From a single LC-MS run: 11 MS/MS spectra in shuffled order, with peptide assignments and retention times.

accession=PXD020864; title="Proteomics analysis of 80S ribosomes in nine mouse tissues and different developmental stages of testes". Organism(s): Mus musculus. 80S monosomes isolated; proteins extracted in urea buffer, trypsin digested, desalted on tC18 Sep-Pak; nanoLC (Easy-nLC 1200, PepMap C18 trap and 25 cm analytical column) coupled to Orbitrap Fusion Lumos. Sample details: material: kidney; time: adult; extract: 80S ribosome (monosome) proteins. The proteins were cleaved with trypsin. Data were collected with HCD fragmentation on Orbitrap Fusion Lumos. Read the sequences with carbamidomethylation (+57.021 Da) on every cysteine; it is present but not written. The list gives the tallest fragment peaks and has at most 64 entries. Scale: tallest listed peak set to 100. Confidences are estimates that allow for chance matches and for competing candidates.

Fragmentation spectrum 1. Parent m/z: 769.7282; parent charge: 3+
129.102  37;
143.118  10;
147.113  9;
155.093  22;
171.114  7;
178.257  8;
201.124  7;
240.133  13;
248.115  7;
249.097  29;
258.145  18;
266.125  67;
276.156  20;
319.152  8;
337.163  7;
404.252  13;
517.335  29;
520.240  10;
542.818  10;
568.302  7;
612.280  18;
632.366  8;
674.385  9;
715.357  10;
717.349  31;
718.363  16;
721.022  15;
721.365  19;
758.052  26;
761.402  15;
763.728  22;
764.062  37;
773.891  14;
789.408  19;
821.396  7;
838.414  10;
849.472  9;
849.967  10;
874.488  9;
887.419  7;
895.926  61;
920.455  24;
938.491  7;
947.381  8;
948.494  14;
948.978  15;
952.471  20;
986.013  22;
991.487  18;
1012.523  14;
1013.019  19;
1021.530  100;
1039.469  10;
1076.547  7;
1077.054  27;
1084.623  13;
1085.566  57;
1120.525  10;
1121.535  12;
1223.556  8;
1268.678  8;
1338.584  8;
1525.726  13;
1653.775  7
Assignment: HQASADRWSPSPLIEDLKEK, 0.99
Matched peaks:
- y1-H2O, 129.102
- y1, 147.113
- b5 2+, 248.115
- b2-NH3, 249.097
- y2-H2O, 258.145
- b2, 266.125
- y2, 276.156
- b3-H2O, 319.152
- b3, 337.163
- y3, 404.252
- y4, 517.335
- b9 2+, 520.240
- y9 2+, 542.818
- int PLIED, 568.302
- b11 2+, 612.280
- y5, 632.366
- b13 2+, 717.349
- y6, 761.402
- prec-H2O 3+, 763.728
- prec-NH3 3+, 764.062
- b14 2+, 773.891
- b15 2+, 838.414
- y14 2+, 849.472
- y14 2+ isotope, 849.967
- y7, 874.488
- b16-NH3 2+, 887.419
- b16 2+, 895.926
- b17 2+, 952.471
- y17 2+, 986.013
- y18-H2O 2+, 1012.523
- y18-NH3 2+, 1013.019
- y18 2+, 1021.530
- b9, 1039.469
- y19-H2O 2+, 1076.547
- y19-NH3 2+, 1077.054
- y9, 1084.623
- y19 2+, 1085.566
- b11, 1223.556
Another precursor seems to contribute: LSGCEAMDSEALVR (2+, m/z 769.35): b2 201.124, y6 674.385, y7 789.408, y8 920.455, y9 991.487, y10 1120.525
Eluted at 50.2 min

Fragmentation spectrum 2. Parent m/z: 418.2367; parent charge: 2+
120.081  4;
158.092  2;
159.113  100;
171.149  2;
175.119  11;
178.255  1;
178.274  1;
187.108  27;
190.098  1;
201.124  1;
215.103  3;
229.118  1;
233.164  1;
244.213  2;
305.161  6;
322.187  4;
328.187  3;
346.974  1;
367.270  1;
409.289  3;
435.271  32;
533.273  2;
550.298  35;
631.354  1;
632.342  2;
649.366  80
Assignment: SVVDLFR, 0.99
Matched peaks:
- immonium F, 120.081
- y1-NH3, 158.092
- a2, 159.113
- y1, 175.119
- b2, 187.108
- int DL-CO, 201.124
- int VD, 215.103
- int DL, 229.118
- y2-NH3, 305.161
- y2, 322.187
- int VDL, 328.187
- y3, 435.271
- y4-NH3, 533.273
- y4, 550.298
- y5-H2O, 631.354
- y5-NH3, 632.342
- y5, 649.366
Eluted at 60.6 min

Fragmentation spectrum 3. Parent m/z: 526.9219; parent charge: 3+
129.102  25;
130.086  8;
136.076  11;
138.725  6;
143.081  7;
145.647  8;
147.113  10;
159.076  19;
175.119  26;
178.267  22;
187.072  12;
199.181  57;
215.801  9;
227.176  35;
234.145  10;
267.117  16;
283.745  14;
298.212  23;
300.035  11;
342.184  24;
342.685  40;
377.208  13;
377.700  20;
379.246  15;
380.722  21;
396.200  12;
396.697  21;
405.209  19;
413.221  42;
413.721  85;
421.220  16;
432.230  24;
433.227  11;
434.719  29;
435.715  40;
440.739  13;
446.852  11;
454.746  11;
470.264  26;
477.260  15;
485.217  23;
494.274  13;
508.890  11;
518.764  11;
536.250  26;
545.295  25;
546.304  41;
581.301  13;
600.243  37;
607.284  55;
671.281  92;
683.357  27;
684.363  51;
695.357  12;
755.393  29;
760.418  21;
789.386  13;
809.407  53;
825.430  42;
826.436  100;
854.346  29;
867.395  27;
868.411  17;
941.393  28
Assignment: KHIMGQNVADYM[Oxidation]R, 0.99
Matched peaks:
- immonium Y, 136.076
- y1, 175.119
- b3, 379.246
- b7-H2O 2+, 396.200
- b7-NH3 2+, 396.697
- b7 2+, 405.209
- y3-CH4SO, 421.220
- b8 2+, 454.746
- y3, 485.217
- y4-CH4SO, 536.250
- y4, 600.243
- y5-CH4SO, 607.284
- y5, 671.281
- b6, 695.357
- b7, 809.407
Eluted at 20.6 min

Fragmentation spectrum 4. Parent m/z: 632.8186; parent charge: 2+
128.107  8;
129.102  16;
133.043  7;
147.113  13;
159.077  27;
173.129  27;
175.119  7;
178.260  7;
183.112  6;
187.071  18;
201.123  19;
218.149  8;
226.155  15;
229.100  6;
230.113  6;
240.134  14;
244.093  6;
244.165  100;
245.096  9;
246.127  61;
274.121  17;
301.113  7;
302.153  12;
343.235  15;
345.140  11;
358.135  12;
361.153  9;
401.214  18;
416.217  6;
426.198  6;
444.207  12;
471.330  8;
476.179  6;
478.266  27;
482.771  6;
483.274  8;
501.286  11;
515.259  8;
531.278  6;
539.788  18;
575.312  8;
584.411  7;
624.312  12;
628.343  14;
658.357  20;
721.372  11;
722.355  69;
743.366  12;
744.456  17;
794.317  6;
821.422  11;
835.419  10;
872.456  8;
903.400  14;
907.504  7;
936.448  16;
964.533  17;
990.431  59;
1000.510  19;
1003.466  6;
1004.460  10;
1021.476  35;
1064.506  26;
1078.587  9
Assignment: DANGYCIKVPK, 0.99
Matched peaks:
- y1-H2O, 129.102
- immonium C(cam), 133.043
- y1, 147.113
- a2, 159.077
- b2, 187.071
- y2-H2O, 226.155
- y2, 244.165
- b3, 301.113
- y3, 343.235
- b4, 358.135
- y4, 471.330
- y8 2+, 482.771
- y8 2+ isotope, 483.274
- int CIKV, 501.286
- y9-NH3 2+, 531.278
- y9 2+, 539.788
- y10 2+, 575.312
- y5, 584.411
- prec-NH3 2+, 624.312
- y6, 744.456
- b7, 794.317
- y7, 907.504
- y8, 964.533
- b9-H2O, 1003.466
- b9-NH3, 1004.460
- b9, 1021.476
- y9, 1078.587
Another precursor seems to contribute: CLSCDLNPER (2+, m/z 632.28): y1 175.119, b2 274.121, b3 361.153, y3 401.214, y4 515.259, y5 628.343, y6 743.366, y7 903.400, y8 990.431
Eluted at 34.0 min

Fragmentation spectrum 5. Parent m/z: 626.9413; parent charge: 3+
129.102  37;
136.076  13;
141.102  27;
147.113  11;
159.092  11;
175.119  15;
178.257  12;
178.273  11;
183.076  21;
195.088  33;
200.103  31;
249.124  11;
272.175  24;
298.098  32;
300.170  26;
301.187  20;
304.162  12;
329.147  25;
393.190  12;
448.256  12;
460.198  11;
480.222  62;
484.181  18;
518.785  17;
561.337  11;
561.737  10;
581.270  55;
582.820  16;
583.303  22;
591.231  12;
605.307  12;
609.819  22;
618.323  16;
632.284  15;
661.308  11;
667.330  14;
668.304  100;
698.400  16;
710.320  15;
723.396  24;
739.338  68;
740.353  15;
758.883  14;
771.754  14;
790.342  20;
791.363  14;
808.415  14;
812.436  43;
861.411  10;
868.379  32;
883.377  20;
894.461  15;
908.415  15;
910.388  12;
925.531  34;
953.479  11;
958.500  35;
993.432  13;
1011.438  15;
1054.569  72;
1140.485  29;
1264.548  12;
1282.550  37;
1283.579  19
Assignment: IWCHPDTTEASTSMSR, 0.99
Matched peaks:
- immonium W, 159.092
- y1, 175.119
- a2, 272.175
- int CH, 298.098
- b2, 300.170
- y3, 393.190
- b3, 460.198
- y4, 480.222
- b9-H2O 2+, 561.737
- y5, 581.270
- y6, 668.304
- y13 2+, 710.320
- y7, 739.338
- y8, 868.379
- y15 2+, 883.377
- b7, 910.388
- b8-H2O, 993.432
- b8, 1011.438
- b9, 1140.485
- y12-H2O, 1264.548
- y12, 1282.550
Eluted at 34.7 min

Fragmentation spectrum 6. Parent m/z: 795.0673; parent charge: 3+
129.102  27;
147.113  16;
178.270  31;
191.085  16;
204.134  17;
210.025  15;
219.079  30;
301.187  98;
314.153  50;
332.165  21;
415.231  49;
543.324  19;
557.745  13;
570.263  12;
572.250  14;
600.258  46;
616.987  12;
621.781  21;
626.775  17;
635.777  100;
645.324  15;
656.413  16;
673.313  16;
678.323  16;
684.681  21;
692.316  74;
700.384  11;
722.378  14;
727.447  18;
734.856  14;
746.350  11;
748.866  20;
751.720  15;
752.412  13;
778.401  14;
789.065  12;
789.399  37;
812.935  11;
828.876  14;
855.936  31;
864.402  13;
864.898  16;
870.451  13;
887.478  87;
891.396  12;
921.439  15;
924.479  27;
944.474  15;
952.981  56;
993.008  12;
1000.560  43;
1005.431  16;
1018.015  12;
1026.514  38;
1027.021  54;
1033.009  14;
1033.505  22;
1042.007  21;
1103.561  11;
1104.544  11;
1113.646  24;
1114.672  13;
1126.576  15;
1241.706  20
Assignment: MSIFGHSMGGHGALICALKNPGK, 0.99
Matched peaks:
- y1-H2O, 129.102
- y1, 147.113
- a2, 191.085
- y2, 204.134
- b2, 219.079
- y3, 301.187
- b3-H2O, 314.153
- b3, 332.165
- y4, 415.231
- y5, 543.324
- b12 2+, 600.258
- b13-H2O 2+, 626.775
- b13 2+, 635.777
- y6, 656.413
- b6, 673.313
- y20 3+, 684.681
- b14 2+, 692.316
- y21 3+, 722.378
- y7, 727.447
- b15 2+, 748.866
- prec-H2O 3+, 789.065
- prec-NH3 3+, 789.399
- b16 2+, 828.876
- y17 2+, 855.936
- b17 2+, 864.402
- b17 2+ isotope, 864.898
- y8-NH3, 870.451
- y8, 887.478
- b8, 891.396
- y18 2+, 924.479
- y19-NH3 2+, 944.474
- y19 2+, 952.981
- y9, 1000.560
- b10, 1005.431
- y20-NH3 2+, 1018.015
- y20 2+, 1026.514
- y20 2+ isotope, 1027.021
- b20-H2O 2+, 1033.009
- b20-NH3 2+, 1033.505
- b20 2+, 1042.007
- y10, 1113.646
- y22 2+, 1126.576
- y12, 1241.706
Eluted at 56.2 min

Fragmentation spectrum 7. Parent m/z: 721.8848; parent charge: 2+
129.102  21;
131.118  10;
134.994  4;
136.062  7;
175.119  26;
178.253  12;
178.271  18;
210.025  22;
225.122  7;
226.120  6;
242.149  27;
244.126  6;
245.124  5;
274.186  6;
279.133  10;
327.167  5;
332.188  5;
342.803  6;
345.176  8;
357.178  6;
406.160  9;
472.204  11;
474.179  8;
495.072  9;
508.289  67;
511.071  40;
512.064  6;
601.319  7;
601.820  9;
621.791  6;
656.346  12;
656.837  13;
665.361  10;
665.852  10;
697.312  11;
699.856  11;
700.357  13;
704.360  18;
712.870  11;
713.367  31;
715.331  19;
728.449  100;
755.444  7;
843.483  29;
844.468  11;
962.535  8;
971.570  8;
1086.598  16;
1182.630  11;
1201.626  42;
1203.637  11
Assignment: LQDDKDPMLIVR, 0.99
Matched peaks:
- y1, 175.119
- b2-NH3, 225.122
- b2, 242.149
- y2, 274.186
- b3, 357.178
- b4, 472.204
- y10 2+, 601.319
- y10 2+ isotope, 601.820
- y11-H2O 2+, 656.346
- y11-NH3 2+, 656.837
- b6-H2O, 697.312
- prec-NH3 2+, 713.367
- b6, 715.331
- y6, 728.449
- y7, 843.483
- y8, 971.570
- y9, 1086.598
- y10, 1201.626
Eluted at 43.9 min

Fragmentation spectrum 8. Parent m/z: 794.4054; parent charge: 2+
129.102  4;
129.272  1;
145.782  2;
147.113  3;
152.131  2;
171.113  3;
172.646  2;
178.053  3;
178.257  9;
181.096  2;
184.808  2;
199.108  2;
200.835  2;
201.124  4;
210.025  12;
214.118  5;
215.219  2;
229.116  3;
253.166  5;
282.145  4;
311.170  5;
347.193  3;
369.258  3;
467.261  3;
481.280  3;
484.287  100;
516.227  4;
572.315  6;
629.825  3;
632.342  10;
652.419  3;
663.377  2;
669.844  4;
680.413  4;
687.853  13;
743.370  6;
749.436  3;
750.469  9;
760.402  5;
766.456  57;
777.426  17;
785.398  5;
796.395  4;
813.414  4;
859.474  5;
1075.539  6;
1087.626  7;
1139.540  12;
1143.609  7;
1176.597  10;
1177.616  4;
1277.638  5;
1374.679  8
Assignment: VNPTTSEVQPTMGVK, 0.99
Matched peaks:
- y1-H2O, 129.102
- y1, 147.113
- b2, 214.118
- b3, 311.170
- int PTTSE, 516.227
- y6, 632.342
- y13 2+, 687.853
- y7-NH3, 743.370
- y7, 760.402
- prec-H2O 2+, 785.398
- y8, 859.474
- y10, 1075.539
- y11, 1176.597
- y12, 1277.638
- y13, 1374.679
Eluted at 35.8 min

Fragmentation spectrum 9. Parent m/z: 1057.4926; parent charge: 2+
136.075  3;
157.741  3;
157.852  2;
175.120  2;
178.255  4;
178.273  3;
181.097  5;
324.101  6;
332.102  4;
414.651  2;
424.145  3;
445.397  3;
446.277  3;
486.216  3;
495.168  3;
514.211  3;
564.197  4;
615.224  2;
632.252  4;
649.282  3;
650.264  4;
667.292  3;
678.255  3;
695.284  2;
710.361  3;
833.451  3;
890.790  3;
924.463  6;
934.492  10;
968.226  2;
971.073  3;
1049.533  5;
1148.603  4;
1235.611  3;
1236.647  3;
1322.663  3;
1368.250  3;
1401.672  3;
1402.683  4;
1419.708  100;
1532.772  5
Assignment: YCGNSIPSSVDTSSNVASIR, 0.99
Matched peaks:
- immonium Y, 136.075
- y1, 175.120
- b2, 324.101
- int CGN, 332.102
- y4, 446.277
- b4, 495.168
- b5-H2O, 564.197
- a6, 667.292
- b6-NH3, 678.255
- b6, 695.284
- y14 2+, 710.361
- y8, 833.451
- y9, 934.492
- y10, 1049.533
- y11, 1148.603
- y12, 1235.611
- y13, 1322.663
- y14-H2O, 1401.672
- y14-NH3, 1402.683
- y14, 1419.708
- y15, 1532.772
Eluted at 52.2 min

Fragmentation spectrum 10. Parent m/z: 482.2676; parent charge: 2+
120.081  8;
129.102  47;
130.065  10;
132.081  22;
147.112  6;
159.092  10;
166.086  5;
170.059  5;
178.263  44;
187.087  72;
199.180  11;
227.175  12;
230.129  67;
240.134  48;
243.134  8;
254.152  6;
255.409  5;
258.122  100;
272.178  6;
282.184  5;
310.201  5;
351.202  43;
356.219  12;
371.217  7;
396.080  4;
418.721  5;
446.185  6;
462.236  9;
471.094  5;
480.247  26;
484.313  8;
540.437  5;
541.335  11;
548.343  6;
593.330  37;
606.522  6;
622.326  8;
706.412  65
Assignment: AWLLEKGF, 0.99
Matched peaks:
- immonium F, 120.081
- immonium W, 159.092
- y1, 166.086
- int LL-CO, 199.180
- int LL, 227.175
- a2, 230.129
- int LE, 243.134
- b2, 258.122
- y3, 351.202
- int LLE, 356.219
- b6 2+, 371.217
- y4-H2O, 462.236
- y4, 480.247
- int LLEK, 484.313
- y5, 593.330
- y6, 706.412
Eluted at 68.7 min

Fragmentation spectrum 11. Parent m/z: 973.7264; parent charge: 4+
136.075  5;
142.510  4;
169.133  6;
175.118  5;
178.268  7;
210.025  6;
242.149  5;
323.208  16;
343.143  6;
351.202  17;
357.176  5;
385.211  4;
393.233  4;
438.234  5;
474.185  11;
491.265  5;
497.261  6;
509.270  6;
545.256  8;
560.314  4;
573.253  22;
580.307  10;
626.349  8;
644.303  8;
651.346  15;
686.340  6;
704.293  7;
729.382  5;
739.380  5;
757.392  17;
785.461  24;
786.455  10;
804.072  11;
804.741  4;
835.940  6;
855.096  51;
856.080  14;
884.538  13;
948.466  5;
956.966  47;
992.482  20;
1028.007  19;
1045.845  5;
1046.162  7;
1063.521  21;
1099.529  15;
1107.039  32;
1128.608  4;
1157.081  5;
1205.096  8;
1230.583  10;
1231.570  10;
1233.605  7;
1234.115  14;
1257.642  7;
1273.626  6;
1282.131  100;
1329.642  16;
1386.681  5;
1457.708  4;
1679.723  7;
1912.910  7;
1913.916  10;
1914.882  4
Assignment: IQDVGLMPMGGMVPGPVSAAAPASEAAEEEDVPKQKER, 0.99
Matched peaks:
- y1, 175.118
- b2, 242.149
- int PMGG, 343.143
- int VPGP, 351.202
- b3, 357.176
- y6 2+, 393.233
- b4-H2O, 438.234
- int PMGGM, 474.185
- int PGPVSA, 509.270
- y4, 560.314
- int PMGGMV, 573.253
- b6, 626.349
- b7-H2O, 739.380
- b7, 757.392
- y6, 785.461
- y25 3+, 855.096
- y7, 884.538
- y17 2+, 956.966
- y18 2+, 992.482
- y19 2+, 1028.007
- y31 3+, 1045.845
- y20 2+, 1063.521
- b11, 1099.529
- y21 2+, 1107.039
- y9, 1128.608
- y23 2+, 1205.096
- b12, 1230.583
- y24 2+, 1233.605
- y24 2+ isotope, 1234.115
- y10, 1257.642
- y25-NH3 2+, 1273.626
- y25 2+, 1282.131
- b13, 1329.642
- y11, 1386.681
- y12, 1457.708
- y17, 1912.910
- y17 isotope, 1913.916
Eluted at 66.4 min